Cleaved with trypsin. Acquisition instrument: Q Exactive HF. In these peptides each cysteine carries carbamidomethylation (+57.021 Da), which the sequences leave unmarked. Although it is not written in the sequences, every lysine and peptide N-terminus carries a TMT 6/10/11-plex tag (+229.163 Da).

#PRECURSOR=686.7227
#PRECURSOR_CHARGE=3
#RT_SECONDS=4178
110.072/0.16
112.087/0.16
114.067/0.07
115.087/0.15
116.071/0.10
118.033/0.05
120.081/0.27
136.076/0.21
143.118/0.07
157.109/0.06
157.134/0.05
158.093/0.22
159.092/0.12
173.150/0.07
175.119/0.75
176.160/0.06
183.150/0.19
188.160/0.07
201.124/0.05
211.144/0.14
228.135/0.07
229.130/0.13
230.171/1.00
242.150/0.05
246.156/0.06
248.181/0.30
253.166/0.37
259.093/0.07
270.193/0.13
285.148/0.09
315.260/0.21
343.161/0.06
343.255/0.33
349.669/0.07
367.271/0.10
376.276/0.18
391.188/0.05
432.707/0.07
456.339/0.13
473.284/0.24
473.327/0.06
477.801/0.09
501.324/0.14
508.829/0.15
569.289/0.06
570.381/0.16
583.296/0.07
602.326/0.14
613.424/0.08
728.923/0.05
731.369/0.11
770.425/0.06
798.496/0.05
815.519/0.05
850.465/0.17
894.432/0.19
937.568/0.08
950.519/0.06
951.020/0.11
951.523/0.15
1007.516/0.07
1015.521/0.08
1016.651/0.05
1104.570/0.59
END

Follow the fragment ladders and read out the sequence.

Precursor record: m/z 686.7227 | charge 3+ | neutral mass 2057.146 Da.

y ladder, read from the C-terminal end, beginning with water plus a proton (19.018):
y1 175.119: +156.101 = R
y2 246.156: +71.037 = A
y? 473.284: +227.128 = a gap that fits A + R, or L/I + N, or Q + V (order open)
y? 602.326: +129.042 = E
y? 731.369: +129.043 = E
y? 894.432: +163.063 = Y
y? 1007.516: +113.084 = L/I
y? 1104.570: +97.054 = P
From: last y ion; to: whole peptide (MH+); difference: 953.58 = unidentified residues

b series, reading in from the N-terminus, initial value a proton (1.007):
b1 343.255: +342.248 = L/I with the terminal +229.16
b2 456.339: +113.084 = L/I
b3 570.381: +114.042 = N
b5 798.496: +228.115 = a gap that fits D + L/I, or E + V (order open)

The complement of y 1104.570 lies 156.09 from b 798.496: R

Result: LLN[gap 228.115]RPLYEE[gap 227.128]AR, incomplete where a mass is shown. L is written for L/I.

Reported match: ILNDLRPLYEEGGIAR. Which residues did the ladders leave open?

228.115: DL, 228.111 by calculation
227.128: GGI, 227.127 by calculation
Peptide mass: 2057.147 Da (calculated).

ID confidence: confident, 99%
Fragment matches:
175.12,y1
246.16,y2
473.28,y5
602.33,y6
731.37,y7
894.43,y8
1007.52,y9
1104.57,y10
343.26,b1
456.34,b2
570.38,b3
798.50,b5
477.80,b6++
728.92,b10++
850.47,b13++
157.11,y1-H2O
158.09,y1-NH3
229.13,y2-NH3
937.57,b6-NH3
315.26,a1
183.15,internal PL-CO
211.14,internal PL
228.14,internal LN
242.15,internal GIA
259.09,internal EE
270.19,internal LR
343.16,internal LND
112.09,immonium R-NH3
136.08,immonium Y
230.17,whole tag